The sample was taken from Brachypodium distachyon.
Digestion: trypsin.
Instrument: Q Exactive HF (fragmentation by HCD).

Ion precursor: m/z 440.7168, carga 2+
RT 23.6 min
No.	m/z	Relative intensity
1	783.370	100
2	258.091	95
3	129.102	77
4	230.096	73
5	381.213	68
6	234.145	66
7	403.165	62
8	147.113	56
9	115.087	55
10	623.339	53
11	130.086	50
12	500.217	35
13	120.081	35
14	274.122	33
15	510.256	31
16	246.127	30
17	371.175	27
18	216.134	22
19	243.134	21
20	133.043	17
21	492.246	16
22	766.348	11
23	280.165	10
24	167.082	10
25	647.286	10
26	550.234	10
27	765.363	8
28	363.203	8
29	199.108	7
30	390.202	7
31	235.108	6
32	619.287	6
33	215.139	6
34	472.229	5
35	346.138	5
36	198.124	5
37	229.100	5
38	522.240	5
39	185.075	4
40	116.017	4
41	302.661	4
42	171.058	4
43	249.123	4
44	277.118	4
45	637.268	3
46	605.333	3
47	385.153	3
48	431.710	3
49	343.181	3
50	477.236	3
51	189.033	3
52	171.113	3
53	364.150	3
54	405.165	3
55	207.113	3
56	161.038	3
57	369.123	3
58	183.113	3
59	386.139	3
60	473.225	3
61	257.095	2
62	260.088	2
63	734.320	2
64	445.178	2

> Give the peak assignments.
147.113 (y1 +K); 234.145 (y2 +S); 381.213 (y3 +F); 510.256 (y4 +E); 623.339 (y5 +L); 783.370 (y6 +C(+57.02)); 258.091 (b2 +PC(+57.02)); 371.175 (b3 +L); 500.217 (b4 +E); 647.286 (b5 +F); 734.320 (b6 +S); 129.102 (y1-H2O); 130.086 (y1-NH3); 216.134 (y2-H2O); 363.203 (y3-H2O); 492.246 (y4-H2O); 605.333 (y5-H2O); 765.363 (y6-H2O); 766.348 (y6-NH3); 230.096 (a2); 343.181 (a3); 619.287 (a5); 431.710 (p-H2O(2+)); 207.113 (FS-CO internal); 215.139 (LE-CO internal); 235.108 (FS internal); 243.134 (LE internal); 246.127 (C(+57.02)L-CO internal); 249.123 (EF-CO internal); 274.122 (C(+57.02)L internal); 277.118 (EF internal); 346.138 (EFS-H2O internal); 364.150 (EFS internal); 385.153 (C(+57.02)LE-H2O internal); 390.202 (LEF internal); 403.165 (C(+57.02)LE internal); 477.236 (LEFS internal); 550.234 (C(+57.02)LEF internal); 120.081 (F immonium); 133.043 (C(cam) immonium)

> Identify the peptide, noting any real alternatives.
PC(+57.02)LEFSK (0.99)

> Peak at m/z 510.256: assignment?
m/z 510.256 is y4: the last 4 residues (EFSK), charge 1+.

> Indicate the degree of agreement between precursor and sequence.
Theory gives m/z 440.7153; the error is then +3.4 ppm.

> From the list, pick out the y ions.
y1, y2, y3, y4, y5 and y6.